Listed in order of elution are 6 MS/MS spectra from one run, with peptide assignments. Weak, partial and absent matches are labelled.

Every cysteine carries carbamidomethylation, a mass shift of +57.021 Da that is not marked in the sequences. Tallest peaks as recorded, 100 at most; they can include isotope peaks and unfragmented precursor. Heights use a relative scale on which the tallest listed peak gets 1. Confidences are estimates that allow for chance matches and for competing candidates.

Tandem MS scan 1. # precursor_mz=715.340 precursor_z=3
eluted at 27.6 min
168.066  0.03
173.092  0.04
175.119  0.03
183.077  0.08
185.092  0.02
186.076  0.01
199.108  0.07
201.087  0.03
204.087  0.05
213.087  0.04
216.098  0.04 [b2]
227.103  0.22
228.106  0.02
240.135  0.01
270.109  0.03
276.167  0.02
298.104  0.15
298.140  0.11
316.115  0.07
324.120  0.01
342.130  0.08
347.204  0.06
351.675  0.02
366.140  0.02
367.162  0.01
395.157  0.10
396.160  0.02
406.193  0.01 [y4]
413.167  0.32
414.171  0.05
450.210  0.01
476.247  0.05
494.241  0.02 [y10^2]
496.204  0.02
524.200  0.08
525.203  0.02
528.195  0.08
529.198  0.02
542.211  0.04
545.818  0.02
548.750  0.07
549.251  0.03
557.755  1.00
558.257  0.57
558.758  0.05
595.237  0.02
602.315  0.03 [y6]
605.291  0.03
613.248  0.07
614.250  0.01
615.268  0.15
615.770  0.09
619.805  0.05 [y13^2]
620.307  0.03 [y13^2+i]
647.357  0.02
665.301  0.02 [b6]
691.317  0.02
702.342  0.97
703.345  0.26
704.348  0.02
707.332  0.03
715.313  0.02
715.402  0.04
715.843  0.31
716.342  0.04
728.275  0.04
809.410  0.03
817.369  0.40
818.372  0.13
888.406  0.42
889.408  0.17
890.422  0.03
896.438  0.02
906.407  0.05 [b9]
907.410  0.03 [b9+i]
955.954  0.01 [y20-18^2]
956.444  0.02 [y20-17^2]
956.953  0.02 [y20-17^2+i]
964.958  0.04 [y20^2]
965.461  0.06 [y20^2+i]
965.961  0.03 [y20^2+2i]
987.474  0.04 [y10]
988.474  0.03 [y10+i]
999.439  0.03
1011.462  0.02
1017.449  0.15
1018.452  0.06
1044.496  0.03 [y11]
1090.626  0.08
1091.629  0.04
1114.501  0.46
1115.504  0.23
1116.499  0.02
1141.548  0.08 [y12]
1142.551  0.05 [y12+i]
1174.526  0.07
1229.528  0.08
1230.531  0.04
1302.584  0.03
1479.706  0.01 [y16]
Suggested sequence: SQPNHTPSGPPGPSSNPVSN[Deamidated]GK
Confidence: high
Competing matches: n/a

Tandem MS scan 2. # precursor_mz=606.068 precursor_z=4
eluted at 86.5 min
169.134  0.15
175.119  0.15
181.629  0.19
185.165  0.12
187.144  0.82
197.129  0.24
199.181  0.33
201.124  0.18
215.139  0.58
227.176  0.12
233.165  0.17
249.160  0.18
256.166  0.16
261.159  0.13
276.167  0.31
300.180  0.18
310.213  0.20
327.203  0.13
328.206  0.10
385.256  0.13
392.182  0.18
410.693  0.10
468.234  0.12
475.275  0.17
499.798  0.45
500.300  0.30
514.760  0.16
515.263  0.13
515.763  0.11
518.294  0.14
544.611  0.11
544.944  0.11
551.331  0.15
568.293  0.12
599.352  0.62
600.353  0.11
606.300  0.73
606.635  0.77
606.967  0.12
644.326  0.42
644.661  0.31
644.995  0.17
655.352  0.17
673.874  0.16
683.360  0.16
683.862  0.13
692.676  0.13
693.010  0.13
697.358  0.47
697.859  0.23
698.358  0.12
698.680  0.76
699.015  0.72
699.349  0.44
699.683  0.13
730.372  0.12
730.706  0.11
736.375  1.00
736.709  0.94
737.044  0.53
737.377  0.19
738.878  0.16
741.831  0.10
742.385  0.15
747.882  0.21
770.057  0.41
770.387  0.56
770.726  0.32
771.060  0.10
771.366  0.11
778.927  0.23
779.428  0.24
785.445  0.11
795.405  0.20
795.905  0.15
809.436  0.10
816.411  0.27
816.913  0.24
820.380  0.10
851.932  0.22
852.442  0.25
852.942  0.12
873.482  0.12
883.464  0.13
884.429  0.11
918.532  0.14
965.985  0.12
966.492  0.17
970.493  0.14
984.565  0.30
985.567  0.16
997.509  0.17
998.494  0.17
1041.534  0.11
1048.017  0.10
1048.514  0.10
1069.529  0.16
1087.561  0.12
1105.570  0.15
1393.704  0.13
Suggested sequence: none found

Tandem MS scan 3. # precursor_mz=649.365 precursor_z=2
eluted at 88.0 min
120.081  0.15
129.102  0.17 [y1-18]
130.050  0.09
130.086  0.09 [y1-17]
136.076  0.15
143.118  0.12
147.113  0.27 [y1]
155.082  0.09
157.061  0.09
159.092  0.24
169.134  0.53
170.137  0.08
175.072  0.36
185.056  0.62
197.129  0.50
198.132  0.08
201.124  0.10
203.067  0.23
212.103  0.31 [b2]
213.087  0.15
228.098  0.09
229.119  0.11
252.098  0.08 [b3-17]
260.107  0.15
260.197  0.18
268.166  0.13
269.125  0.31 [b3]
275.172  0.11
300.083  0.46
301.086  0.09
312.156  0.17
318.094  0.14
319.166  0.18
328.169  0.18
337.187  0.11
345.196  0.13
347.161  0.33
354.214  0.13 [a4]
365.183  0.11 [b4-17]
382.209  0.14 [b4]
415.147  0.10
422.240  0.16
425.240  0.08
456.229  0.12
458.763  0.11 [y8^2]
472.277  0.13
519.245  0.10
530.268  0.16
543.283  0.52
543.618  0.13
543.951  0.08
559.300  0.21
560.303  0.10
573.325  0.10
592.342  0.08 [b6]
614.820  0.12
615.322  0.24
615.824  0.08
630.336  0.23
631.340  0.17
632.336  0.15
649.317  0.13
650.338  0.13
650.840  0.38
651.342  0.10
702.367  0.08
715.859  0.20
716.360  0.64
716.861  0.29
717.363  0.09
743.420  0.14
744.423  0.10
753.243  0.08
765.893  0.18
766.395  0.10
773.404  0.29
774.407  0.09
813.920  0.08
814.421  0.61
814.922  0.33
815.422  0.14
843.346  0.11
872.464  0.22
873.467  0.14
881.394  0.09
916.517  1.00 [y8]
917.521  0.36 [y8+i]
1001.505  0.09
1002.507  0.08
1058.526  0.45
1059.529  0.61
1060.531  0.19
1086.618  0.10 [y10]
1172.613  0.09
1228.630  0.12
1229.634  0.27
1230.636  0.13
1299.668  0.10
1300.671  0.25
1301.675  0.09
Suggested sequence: NPGLPLLTDMVK
Confidence: very high
Competing matches: n/a

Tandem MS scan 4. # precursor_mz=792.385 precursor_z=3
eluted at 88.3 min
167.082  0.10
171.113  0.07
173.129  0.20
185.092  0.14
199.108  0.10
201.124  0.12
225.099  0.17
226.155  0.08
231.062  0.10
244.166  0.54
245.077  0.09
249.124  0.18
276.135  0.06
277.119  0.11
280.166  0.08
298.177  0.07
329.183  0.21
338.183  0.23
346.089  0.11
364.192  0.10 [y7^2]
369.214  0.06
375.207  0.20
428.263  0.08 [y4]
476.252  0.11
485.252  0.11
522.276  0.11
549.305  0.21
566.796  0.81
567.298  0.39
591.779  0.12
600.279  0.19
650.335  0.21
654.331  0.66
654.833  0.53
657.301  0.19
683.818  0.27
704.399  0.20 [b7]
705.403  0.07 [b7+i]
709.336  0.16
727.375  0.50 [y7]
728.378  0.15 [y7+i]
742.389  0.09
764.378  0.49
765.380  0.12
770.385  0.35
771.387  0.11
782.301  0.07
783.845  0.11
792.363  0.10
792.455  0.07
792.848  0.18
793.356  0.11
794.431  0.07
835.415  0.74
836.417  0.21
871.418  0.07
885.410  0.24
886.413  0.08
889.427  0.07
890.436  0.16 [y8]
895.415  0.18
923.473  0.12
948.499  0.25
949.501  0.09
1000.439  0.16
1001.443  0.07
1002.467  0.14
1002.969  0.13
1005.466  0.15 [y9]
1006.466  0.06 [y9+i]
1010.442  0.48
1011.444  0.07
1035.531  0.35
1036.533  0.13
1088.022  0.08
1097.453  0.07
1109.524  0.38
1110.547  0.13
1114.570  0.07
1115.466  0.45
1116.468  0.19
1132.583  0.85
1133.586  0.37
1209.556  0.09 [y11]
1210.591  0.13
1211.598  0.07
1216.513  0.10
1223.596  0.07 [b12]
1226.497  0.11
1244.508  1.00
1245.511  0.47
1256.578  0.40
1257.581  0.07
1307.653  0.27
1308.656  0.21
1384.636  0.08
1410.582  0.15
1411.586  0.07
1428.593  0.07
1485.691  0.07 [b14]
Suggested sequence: LPPEPGLPDSYGFDYPSDVGPR
Confidence: high
Competing matches: n/a

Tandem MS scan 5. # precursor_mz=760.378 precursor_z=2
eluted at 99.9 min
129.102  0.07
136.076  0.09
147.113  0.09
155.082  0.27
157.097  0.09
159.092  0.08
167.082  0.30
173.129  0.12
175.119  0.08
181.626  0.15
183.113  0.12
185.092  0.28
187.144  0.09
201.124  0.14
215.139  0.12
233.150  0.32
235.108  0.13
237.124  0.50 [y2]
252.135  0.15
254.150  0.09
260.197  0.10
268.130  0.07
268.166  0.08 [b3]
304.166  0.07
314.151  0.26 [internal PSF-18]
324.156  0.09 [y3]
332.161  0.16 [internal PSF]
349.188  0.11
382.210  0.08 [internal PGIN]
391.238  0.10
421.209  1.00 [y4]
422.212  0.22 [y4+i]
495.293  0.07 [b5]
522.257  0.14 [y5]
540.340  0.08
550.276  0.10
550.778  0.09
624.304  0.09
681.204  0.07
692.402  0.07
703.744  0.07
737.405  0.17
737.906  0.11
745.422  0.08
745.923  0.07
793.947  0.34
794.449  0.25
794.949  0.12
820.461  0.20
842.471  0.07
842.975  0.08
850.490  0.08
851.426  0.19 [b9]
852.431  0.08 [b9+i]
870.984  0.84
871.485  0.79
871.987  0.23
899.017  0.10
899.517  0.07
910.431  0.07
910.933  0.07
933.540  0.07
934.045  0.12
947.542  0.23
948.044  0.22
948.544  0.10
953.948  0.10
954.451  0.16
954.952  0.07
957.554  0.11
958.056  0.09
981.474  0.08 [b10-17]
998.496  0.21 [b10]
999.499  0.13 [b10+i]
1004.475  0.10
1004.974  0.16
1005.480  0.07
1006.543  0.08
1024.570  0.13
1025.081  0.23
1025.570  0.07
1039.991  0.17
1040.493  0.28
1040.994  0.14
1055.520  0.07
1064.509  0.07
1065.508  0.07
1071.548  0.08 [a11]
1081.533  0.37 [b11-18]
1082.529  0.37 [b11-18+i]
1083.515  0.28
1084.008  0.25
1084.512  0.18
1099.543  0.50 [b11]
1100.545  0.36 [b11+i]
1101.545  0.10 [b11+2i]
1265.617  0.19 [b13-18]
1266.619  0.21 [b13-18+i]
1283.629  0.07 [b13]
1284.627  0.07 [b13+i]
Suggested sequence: LPGINSGPDFTPSFA
Confidence: very high
Competing matches: n/a

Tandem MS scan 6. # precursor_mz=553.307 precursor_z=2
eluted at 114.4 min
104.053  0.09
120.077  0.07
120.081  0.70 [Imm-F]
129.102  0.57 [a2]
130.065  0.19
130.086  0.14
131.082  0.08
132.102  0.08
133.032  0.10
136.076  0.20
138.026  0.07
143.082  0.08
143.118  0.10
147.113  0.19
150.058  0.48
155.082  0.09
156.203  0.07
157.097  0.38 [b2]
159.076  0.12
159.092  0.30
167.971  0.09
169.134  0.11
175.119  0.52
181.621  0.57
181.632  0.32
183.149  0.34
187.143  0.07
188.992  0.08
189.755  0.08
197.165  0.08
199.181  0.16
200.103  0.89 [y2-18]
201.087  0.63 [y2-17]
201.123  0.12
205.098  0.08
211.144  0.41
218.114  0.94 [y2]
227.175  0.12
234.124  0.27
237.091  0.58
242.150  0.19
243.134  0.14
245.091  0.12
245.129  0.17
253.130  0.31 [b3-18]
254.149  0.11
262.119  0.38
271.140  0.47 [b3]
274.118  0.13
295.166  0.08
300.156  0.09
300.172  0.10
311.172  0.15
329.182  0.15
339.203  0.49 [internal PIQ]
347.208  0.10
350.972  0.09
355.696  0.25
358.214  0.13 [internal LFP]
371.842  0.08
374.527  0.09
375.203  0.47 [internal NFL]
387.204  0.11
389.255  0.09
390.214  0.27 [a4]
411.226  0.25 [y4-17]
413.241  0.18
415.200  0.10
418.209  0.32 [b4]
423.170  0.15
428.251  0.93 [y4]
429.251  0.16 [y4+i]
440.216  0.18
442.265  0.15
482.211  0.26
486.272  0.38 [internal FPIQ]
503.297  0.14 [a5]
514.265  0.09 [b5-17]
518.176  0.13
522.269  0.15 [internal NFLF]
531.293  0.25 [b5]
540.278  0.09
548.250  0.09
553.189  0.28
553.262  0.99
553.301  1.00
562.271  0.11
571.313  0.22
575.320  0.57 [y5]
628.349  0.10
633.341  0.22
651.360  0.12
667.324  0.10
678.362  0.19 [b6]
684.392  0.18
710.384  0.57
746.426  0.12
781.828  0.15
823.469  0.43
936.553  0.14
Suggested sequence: GVNFLFPIQA
Confidence: very high
Competing matches: n/a

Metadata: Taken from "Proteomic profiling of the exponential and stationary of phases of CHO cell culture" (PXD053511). Taxon: Cricetulus griseus. Cells treated briefly with cycloheximide, pelleted, RIPA lysis with sonication, semi-automated SP3 tryptic digestion; nano-LC C18 (50 cm PepMap) 140 min gradient, Orbitrap Eclipse positive-mode DDA with HCD, Orbitrap MS2. Sample details: strain: CHO-K1GS (non-antibody producing); material: cell pellet; medium: CD FortiCHO with 4 mM L-glutamine; treatment: cycloheximide before harvest; dose: 100 µg/ml for 5 min; time: 96 h (exponential phase). Enzyme: trypsin. Acquisition: HCD on Orbitrap Eclipse.